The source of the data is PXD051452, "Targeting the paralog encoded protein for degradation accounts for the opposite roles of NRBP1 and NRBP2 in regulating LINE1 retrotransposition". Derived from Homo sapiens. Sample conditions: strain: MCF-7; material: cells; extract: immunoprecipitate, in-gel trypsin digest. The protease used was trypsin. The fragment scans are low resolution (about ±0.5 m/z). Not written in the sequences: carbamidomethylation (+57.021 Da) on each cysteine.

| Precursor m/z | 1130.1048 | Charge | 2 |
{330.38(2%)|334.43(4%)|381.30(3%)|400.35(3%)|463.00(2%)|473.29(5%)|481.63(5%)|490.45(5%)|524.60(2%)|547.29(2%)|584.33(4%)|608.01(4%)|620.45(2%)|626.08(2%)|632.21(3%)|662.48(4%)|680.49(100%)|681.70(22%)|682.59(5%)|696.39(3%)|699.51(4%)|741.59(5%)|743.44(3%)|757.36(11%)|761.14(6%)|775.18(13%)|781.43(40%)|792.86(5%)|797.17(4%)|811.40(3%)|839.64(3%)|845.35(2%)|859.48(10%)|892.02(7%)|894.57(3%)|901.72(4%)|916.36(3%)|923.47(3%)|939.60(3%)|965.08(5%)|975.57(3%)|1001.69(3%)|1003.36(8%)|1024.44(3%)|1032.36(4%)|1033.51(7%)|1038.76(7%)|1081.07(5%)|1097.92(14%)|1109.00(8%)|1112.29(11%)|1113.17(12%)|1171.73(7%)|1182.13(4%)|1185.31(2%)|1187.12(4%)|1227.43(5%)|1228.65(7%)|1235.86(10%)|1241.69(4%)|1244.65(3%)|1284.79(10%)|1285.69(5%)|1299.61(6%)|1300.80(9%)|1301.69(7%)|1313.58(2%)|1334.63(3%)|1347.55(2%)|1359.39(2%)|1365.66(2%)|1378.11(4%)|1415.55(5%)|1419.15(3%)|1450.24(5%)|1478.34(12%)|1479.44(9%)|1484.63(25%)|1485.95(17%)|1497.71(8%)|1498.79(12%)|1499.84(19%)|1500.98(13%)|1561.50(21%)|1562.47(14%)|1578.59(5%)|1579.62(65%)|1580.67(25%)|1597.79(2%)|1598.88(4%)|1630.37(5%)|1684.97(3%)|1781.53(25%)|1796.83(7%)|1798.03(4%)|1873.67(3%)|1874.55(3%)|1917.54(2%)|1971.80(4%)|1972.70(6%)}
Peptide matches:
1. M[Oxidation]SVQP[Oxidation]TVSLGGFEITPPVVLR, favoured, 70%
Neutral mass: 2258.195 Da
Fragment ions:
ion	m/z
y6+	680.49
y7+	781.43
y8+	894.57
y11+	1227.43
y12+	1284.79
y13++	699.51
y14+	1484.63
y16+	1684.97
b7+	775.18
b10+	1032.36
b13+	1365.66
b14+	1478.34
b15+	1579.62
b19+	1971.80
b7-H2O+	757.36
b8-NH3+	845.35
b13-H2O+	1347.55
b15-H2O+	1561.50
y12+ M+1	1285.69
b14+ M+1	1479.44
b15-H2O+ M+1	1562.47
b15+ M+1	1580.67
b19+ M+1	1972.70